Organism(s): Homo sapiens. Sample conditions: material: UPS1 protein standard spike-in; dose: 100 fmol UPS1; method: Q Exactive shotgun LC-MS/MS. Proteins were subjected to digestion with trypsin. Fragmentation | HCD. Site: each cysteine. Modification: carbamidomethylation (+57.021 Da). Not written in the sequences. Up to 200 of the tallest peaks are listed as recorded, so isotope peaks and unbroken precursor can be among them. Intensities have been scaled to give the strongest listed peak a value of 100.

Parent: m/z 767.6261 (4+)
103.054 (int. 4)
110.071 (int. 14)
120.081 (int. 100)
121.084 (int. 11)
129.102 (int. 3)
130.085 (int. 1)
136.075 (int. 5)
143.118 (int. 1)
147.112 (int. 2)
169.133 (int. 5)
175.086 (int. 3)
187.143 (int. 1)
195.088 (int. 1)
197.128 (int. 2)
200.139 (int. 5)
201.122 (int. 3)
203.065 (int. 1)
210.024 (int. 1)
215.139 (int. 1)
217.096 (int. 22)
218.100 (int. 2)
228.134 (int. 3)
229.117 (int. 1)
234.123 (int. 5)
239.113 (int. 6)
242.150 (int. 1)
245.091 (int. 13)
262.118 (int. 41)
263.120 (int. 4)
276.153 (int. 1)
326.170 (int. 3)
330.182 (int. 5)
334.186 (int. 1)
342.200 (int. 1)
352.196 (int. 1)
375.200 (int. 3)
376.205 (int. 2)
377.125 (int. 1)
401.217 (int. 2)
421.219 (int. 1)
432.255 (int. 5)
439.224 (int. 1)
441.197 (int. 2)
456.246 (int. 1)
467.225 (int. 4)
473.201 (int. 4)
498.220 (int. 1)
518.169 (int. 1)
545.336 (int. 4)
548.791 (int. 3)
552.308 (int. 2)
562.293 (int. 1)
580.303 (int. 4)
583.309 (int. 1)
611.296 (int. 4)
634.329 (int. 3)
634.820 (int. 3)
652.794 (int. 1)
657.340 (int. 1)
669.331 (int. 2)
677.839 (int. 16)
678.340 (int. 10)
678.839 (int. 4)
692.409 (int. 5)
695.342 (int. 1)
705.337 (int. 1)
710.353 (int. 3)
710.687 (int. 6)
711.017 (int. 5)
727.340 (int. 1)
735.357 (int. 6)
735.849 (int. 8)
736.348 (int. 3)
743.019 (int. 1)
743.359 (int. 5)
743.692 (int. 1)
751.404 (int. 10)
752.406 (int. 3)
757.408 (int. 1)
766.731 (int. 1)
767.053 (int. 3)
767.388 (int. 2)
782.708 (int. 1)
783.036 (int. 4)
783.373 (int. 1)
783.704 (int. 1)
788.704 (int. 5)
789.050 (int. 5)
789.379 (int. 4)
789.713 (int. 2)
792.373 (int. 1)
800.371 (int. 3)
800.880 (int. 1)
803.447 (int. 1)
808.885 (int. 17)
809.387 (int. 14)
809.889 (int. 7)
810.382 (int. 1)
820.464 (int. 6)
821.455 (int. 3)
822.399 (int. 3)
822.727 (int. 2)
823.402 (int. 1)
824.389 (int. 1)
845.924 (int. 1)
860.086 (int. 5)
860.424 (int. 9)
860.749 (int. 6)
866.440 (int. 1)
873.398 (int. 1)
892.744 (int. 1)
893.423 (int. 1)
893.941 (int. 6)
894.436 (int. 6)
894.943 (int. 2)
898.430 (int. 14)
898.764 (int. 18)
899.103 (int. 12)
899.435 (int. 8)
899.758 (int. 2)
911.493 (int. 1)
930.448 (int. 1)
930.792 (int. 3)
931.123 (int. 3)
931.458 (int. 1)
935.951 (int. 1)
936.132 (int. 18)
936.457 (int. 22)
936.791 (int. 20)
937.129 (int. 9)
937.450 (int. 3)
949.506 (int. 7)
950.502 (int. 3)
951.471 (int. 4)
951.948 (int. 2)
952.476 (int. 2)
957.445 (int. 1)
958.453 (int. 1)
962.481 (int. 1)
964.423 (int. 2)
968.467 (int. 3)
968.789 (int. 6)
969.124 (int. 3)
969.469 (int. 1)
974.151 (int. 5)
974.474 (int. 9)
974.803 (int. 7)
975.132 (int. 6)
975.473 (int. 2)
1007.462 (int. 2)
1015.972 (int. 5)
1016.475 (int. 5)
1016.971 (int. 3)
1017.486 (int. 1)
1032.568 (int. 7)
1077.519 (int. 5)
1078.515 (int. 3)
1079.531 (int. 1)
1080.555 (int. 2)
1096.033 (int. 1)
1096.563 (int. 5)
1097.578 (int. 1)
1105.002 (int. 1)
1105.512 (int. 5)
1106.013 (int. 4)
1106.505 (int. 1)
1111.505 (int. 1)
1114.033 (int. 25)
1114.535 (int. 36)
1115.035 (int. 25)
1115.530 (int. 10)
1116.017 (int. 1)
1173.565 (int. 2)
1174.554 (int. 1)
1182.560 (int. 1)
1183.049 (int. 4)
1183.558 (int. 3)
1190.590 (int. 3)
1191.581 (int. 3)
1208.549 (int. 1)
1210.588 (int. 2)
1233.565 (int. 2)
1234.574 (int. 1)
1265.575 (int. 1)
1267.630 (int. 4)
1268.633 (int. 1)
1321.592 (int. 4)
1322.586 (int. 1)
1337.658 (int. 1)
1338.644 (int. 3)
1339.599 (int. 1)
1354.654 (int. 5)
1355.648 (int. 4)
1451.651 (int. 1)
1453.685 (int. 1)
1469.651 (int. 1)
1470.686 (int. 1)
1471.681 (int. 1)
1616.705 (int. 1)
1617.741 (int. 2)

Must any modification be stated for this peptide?
No modification to report.

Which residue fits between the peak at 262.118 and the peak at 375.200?
Gap of 113.082 observed, consistent with residue mass 113.084 for leucine or isoleucine (L/I).

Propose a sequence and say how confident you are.
FNLDLTHPVEDGIFDSGNFEQFLREK
Probability: 99%

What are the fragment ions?
110.07 [imm(H)]; 120.08 [imm(F)]; 121.08 [imm(F) M+1]; 129.10 [y1-18]; 130.09 [y1-17]; 147.11 [y1]; 169.13 [PV-28 internal]; 187.14 [LT-28 internal]; 197.13 [PV internal]; 200.14 [NL-28 internal]; 201.12 [LD-28 internal]; 203.07 [DS internal]; 215.14 [LT internal]; 228.13 [NL internal]; 229.12 [LD internal]; 234.12 [a2]; 239.11 [TH internal]; 245.09 [b2-17]; 262.12 [b2]; 263.12 [b2 M+1]; 276.15 [y2]; 326.17 [PVE internal]; 334.19 [HPV internal]; 342.20 [LDL internal]; 352.20 [LTH internal]; 375.20 [b3]; 376.21 [b3 M+1]; 421.22 [b7(2+)]; 432.26 [y3]; 441.20 [PVED internal]; 456.25 [NLDL internal]; 467.23 [DLTH internal]; 473.20 [b4-17]; 498.22 [PVEDG internal]; 545.34 [y4]; 548.79 [y8(2+)]; 634.33 [y10(2+)]; 669.33 [y11-17(2+)]; 677.84 [y11(2+)]; 678.34 [y11(2+) M+1]; 678.84 [y11(2+) M+2]; 692.41 [y5]; 710.69 [y18(3+)]; 711.02 [y18(3+) M+1]; 735.36 [y12(2+)]; 743.02 [y19(3+)]; 788.70 [y20(3+)]; 800.37 [y13-17(2+)]; 803.45 [y6-17]; 808.89 [y13(2+)]; 809.39 [y13(2+) M+1]; 809.89 [y13(2+) M+2]; 820.46 [y6]; 822.40 [y21(3+)]; 822.73 [y21(3+) M+1]; 824.39 [b7-17]; 860.09 [y22(3+)]; 860.42 [y22(3+) M+1]; 893.94 [y15(2+)]; 894.44 [y15(2+) M+1]; 894.94 [y15(2+) M+2]; 898.43 [y23(3+)]; 898.76 [y23(3+) M+1]; 899.10 [y23(3+) M+2]; 899.44 [y23(3+) M+3]; 936.13 [y24(3+)]; 949.51 [y7]; 950.50 [y7 M+1]; 951.47 [y16(2+)]; 974.15 [y25(3+)]; 1007.46 [y17-17(2+)]; 1015.97 [y17(2+)]; 1016.48 [y17(2+) M+1]; 1016.97 [y17(2+) M+2]; 1079.53 [y8-17]; 1096.56 [y8]; 1105.51 [y19-17(2+)]; 1106.01 [y19-17(2+) M+1]; 1106.51 [y19-17(2+) M+2]; 1114.03 [y19(2+)]; 1114.54 [y19(2+) M+1]; 1115.04 [y19(2+) M+2]; 1115.53 [y19(2+) M+3]; 1116.02 [b20-17(2+)]; 1173.57 [y20-18(2+)]; 1182.56 [y20(2+)]; 1267.63 [y10]; 1268.63 [y10 M+1]; 1321.59 [b12-17]; 1322.59 [b12-17 M+1]; 1337.66 [y11-17]; 1338.64 [b12]; 1354.65 [y11]; 1355.65 [y11 M+1]

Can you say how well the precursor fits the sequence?
The calculated m/z comes out at 767.6254, for an error of +1.0 ppm.

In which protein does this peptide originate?
Ribosomal protein eL22-like (RPL22L1, Q6P5R6), residues 16 to 41.

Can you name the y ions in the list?
y1, y2, y3, y4, y5, y6, y7, y8, y10, y11, y12, y13, y15, y16, y17, y18, y19, y20, y21, y22, y23, y24 and y25.